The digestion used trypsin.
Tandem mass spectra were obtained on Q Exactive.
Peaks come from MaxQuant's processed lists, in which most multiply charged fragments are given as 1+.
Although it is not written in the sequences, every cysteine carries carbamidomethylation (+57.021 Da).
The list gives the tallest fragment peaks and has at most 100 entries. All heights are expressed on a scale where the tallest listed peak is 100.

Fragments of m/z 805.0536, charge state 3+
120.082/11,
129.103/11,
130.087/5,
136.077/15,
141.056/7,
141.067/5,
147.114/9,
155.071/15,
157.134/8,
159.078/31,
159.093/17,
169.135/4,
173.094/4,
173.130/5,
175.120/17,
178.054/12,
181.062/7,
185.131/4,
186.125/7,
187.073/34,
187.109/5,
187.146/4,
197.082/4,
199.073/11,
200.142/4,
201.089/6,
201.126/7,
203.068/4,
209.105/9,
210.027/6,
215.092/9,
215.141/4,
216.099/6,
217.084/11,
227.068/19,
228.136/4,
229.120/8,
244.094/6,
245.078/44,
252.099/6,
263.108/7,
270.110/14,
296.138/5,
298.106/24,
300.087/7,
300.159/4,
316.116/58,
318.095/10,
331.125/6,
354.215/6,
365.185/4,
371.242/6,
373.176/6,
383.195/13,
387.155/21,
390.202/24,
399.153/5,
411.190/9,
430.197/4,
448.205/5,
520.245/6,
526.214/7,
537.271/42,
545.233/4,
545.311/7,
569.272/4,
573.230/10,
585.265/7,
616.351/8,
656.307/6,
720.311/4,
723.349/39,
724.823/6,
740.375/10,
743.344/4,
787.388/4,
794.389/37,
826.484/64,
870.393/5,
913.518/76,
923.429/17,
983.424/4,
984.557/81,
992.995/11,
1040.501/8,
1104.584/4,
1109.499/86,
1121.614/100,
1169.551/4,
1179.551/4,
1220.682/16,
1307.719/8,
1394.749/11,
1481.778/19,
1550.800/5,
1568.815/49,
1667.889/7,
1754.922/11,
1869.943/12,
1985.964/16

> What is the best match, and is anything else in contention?
EDALDDSVSSSSVHASPLASSPVR (confidence 0.99)

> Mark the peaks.
internal AS-H2O at 141.067, internal AL-CO at 157.134, internal AS at 159.078, y1 at 175.120, internal AL at 185.131, y3++ at 186.125, internal DA at 187.073, internal SV at 187.109, internal LD-CO at 201.126, internal DS at 203.068, internal HA at 209.105, a2 at 217.084, b2-H2O at 227.068, internal LD at 229.120, b2 at 245.078, internal HAS at 296.138, b3-H2O at 298.106, internal DDS-H2O at 300.087, internal DAL at 300.159, b3 at 316.116, internal DDS at 318.095, y3-NH3 at 354.215, y3 at 371.242, b4-H2O at 411.190, b5-H2O at 526.214, y5 at 545.311, y6 at 616.351, y8 at 826.484, y9 at 913.518, y10 at 984.557, y20++ at 992.995, y11-NH3 at 1104.584, y11 at 1121.614, y12 at 1220.682, y13 at 1307.719, y14 at 1394.749, y15 at 1481.778, y16-H2O at 1550.800, y16 at 1568.815, y17 at 1667.889, y18 at 1754.922, y19 at 1869.943

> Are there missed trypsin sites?
No.

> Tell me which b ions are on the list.
b2 and b3.

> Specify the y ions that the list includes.
y1, y3, y5, y6, y8, y9, y10, y11, y12, y13, y14, y15, y16, y17, y18, y19 and y20.